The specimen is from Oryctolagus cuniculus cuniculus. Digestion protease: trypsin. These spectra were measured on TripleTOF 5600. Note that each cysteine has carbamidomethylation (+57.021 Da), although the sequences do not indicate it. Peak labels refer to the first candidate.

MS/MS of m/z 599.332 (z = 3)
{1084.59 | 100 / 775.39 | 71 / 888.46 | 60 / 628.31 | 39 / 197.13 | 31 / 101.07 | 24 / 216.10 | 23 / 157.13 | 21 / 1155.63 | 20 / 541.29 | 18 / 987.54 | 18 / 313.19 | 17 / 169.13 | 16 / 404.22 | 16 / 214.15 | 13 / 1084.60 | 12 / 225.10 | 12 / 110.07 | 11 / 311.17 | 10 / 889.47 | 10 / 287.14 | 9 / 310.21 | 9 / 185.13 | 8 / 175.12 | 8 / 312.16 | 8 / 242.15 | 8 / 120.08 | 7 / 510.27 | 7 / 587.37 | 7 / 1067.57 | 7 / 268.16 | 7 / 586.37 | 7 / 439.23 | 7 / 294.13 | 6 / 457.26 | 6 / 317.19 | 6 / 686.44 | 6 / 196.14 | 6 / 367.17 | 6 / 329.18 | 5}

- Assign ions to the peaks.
  175.12 -> y1 +R | 317.19 -> y3 +AA | 404.22 -> y4 +S | 541.29 -> y5 +H | 628.31 -> y6 +S | 775.39 -> y7 +F | 888.46 -> y8 +I | 987.54 -> y9 +V | 1084.59 -> y10 +P | 1155.63 -> y11 +A | 185.13 -> b2 +AL | 313.19 -> b3 +Q | 1067.57 -> y10-NH3 | 157.13 -> a2 | 169.13 -> int PV-CO | 197.13 -> int PV | 214.15 -> int LQ-CO | 216.10 -> int SQ | 225.10 -> int SH | 242.15 -> int LQ | 268.16 -> int APV | 287.14 -> int SQA | 310.21 -> int PVI | 311.17 -> int QIS-H2O | 329.18 -> int QIS | 101.07 -> imm(Q) | 110.07 -> imm(H) | 120.08 -> imm(F)

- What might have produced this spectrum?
  ALQISQAPVIFSHSAAR
Estimated confidence: 0.99

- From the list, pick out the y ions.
  y1, y3, y4, y5, y6, y7, y8, y9, y10 and y11.

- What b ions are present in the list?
  b2 and b3.